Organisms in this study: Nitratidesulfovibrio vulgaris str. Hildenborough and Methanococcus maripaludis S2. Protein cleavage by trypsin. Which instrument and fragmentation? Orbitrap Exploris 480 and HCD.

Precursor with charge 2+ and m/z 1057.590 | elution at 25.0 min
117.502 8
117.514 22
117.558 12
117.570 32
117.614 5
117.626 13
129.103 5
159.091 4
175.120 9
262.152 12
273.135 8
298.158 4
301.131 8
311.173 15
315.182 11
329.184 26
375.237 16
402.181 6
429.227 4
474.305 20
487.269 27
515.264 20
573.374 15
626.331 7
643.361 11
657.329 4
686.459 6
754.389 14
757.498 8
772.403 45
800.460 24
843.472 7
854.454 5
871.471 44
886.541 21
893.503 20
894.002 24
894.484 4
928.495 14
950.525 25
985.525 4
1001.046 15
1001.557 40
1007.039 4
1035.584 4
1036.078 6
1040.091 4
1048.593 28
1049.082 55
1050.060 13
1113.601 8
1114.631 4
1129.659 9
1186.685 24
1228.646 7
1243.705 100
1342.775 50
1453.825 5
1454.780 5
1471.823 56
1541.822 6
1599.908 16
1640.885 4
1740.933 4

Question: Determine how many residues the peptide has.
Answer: The peptide has 19 residues.

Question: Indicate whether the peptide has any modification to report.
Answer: Modifications to report: none.

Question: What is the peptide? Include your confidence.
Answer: ITNWKEVGGKDEAIVVISR, probability 99%

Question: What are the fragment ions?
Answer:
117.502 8 ?
117.514 22 ?
117.558 12 ?
117.570 32 ?
117.614 5 ?
117.626 13 ?
129.103 5 ?
159.091 4 imm(W)
175.120 9 y1
262.152 12 y2
273.135 8 NW-CO internal
298.158 4 ?
301.131 8 NW internal
311.173 15 b3-H2O
315.182 11 WK internal
329.184 26 b3
375.237 16 y3
402.181 6 TNW internal
429.227 4 NWK internal
474.305 20 y4
487.269 27 a4
515.264 20 b4
573.374 15 y5
626.331 7 b5-NH3
643.361 11 b5
657.329 4 ?
686.459 6 y6
754.389 14 b6-H2O
757.498 8 y7
772.403 45 b6
800.460 24 y15++
843.472 7 a7
854.454 5 ?
871.471 44 b7
886.541 21 y8
893.503 20 y16++
894.002 24 y16++ iso1
894.484 4 ?
928.495 14 b8
950.525 25 y17++
985.525 4 b9
1001.046 15 y18++
1001.557 40 y9
1007.039 4 ?
1035.584 4 ?
1036.078 6 ?
1040.091 4 ?
1048.593 28 p-H2O++
1049.082 55 p-NH3++
1050.060 13 ?
1113.601 8 b10
1114.631 4 ?
1129.659 9 y10
1186.685 24 y11
1228.646 7 b11
1243.705 100 y12
1342.775 50 y13
1453.825 5 ?
1454.780 5 y14-NH3
1471.823 56 y14
1541.822 6 ?
1599.908 16 y15
1640.885 4 b15
1740.933 4 ?

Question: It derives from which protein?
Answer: Phosphate-binding protein (pstS, Q728X5, Nitratidesulfovibrio vulgaris), residues 133 to 151.

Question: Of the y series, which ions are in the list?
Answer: y1, y2, y3, y4, y5, y6, y7, y8, y9, y10, y11, y12, y13, y14, y15, y16, y17 and y18.

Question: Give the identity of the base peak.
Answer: mz=1243.705; ion=y12; description=the last 12 residues (GGKDEAIVVISR), charge 1+

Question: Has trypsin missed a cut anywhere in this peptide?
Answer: It contains 2, located after K5 and K10.